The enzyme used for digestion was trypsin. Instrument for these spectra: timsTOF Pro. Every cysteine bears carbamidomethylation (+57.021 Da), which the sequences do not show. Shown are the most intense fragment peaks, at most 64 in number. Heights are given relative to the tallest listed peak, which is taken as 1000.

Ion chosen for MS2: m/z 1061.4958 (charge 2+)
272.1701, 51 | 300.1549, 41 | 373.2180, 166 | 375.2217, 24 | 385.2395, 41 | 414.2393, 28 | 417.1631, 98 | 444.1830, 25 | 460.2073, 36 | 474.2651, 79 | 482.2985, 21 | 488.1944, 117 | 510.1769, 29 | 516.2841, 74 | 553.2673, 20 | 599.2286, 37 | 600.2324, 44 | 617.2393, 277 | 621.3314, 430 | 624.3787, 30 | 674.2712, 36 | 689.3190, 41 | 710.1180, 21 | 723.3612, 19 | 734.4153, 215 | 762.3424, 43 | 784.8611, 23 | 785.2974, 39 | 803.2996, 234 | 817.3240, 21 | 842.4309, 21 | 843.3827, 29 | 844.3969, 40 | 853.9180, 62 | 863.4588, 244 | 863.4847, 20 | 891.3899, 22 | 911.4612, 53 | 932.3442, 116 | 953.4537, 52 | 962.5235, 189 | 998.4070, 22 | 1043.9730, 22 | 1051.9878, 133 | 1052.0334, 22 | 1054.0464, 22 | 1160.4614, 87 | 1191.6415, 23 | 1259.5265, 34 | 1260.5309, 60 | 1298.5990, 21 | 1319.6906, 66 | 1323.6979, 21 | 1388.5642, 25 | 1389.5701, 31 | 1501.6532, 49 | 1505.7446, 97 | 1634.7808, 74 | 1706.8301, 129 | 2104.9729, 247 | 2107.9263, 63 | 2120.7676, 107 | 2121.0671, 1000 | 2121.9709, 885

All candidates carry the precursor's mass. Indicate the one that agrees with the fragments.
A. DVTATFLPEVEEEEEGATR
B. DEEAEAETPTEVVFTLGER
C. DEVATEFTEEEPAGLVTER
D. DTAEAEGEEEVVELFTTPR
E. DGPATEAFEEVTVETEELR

DTAEAEGEEEVVELFTTPR (D). For the b and y ions, the match counts are 1 for A, 1 for B, 0 for C, 20 for D and 0 for E.

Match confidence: almost certain
Peak annotations:
| m/z | ion |
|---|---|
| 272.1701 | y2 |
| 373.2180 | y3 |
| 474.2651 | y4 |
| 621.3314 | y5 |
| 734.4153 | y6 |
| 863.4588 | y7 |
| 962.5235 | y8 |
| 1319.6906 | y11 |
| 1505.7446 | y13 |
| 1634.7808 | y14 |
| 953.4537 | y17++ |
| 417.1631 | b4 |
| 488.1944 | b5 |
| 617.2393 | b6 |
| 803.2996 | b8 |
| 932.3442 | b9 |
| 1160.4614 | b11 |
| 1259.5265 | b12 |
| 1388.5642 | b13 |
| 1501.6532 | b14 |
| 844.3969 | y15-H2O++ |
| 599.2286 | b6-H2O |
| 785.2974 | b8-H2O |
| 2121.9709 | parent |
| 300.1549 | internal TTP |
| 1389.5701 | b13 isotope |